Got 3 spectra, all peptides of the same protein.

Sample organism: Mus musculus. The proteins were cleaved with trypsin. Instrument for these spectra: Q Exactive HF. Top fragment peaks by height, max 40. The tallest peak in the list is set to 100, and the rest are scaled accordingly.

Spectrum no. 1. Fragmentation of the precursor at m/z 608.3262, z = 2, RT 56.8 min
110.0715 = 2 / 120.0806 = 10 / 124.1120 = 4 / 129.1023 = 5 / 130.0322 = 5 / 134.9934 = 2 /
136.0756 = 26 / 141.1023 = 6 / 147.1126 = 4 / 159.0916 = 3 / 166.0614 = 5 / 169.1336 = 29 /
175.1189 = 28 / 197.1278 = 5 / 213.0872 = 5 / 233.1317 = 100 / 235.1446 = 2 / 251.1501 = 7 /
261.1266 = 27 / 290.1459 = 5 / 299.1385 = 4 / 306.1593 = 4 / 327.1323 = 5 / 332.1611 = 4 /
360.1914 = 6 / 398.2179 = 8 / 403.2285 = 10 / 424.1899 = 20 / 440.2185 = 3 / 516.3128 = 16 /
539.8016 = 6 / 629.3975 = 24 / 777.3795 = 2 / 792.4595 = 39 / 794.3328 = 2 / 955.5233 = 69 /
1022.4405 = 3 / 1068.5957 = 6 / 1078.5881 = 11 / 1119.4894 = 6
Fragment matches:
233.13 → a2
955.52 → y7
792.46 → y6
175.12 → y1
261.13 → b2
136.08 → imm(Y)
629.40 → y5
424.19 → b3
516.31 → y4
403.23 → y3
360.19 → b3-CH4SO
290.15 → y2
197.13 → b2-CH4SO
327.13 → int(YY)
299.14 → int(YY-CO)
440.22 → int(IYY)
Proposed sequence: M[Oxidation]IYYLLLDR
Estimated probability: 99%
Alternatives: none

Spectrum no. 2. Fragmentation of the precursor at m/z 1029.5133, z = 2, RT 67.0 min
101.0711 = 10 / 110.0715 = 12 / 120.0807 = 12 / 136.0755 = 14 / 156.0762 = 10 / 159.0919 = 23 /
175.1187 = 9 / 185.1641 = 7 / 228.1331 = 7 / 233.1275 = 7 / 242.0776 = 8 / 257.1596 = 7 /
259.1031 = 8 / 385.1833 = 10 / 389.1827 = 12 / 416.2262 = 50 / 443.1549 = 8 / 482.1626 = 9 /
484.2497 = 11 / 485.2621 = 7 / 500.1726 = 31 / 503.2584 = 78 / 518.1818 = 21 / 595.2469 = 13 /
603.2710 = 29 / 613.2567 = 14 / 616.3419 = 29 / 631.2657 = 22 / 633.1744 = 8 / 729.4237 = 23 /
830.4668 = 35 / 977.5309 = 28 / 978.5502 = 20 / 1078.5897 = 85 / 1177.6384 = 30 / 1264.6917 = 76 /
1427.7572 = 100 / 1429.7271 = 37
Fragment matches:
1427.76 → y13
1078.59 → y10
503.26 → y5
1264.69 → y12
416.23 → y4
830.47 → y8
500.17 → b7-H2O
1177.64 → y11
603.27 → a8
616.34 → y6
977.53 → y9
729.42 → y7
631.27 → b8
518.18 → b7
613.26 → b8-H2O
136.08 → imm(Y)
120.08 → imm(F)
175.12 → y1
443.15 → b6-H2O
242.08 → b3-H2O
259.10 → int(SGGG)
228.13 → int(GGI)
Proposed sequence: DGSSGGGIYSVTFTLISGPSR
Estimated probability: 99%
Alternatives: none

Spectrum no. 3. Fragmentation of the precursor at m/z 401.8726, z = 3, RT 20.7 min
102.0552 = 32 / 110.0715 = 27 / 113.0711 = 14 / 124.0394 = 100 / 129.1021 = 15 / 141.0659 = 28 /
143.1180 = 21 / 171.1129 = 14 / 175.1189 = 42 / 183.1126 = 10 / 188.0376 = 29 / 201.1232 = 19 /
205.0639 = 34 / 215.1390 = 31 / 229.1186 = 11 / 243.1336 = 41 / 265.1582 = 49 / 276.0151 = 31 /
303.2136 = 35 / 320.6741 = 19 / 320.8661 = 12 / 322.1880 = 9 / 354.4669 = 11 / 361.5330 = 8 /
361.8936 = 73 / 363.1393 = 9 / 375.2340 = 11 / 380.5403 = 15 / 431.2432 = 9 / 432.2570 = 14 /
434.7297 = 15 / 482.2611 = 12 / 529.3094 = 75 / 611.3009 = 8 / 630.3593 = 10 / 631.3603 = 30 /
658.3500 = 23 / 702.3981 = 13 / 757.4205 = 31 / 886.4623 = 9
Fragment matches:
529.31 → y4
265.16 → y4^2
175.12 → y1
303.21 → y2
205.06 → b2
102.06 → imm(E)
757.42 → y6
141.07 → b2-CH4SO
658.35 → y5
320.67 → y5-H2O^2
434.73 → y7-H2O^2
380.54 → precursor-CH4SO^3
432.26 → y3
482.26 → b5-CH4SO
886.46 → y7
611.30 → b6-CH4SO
Proposed sequence: GM[Oxidation]IEVEPEKR
Estimated probability: 99%
Alternatives: none

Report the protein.
Serine/threonine-protein kinase BRSK1 (Brsk1, Q5RJI5).

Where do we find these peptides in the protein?
GMIEVEPEKR (264-273), MIYYLLLDR (349-357), DGSSGGGIYSVTFTLISGPSR (680-700).

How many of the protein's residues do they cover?
5% (40 of 778 residues).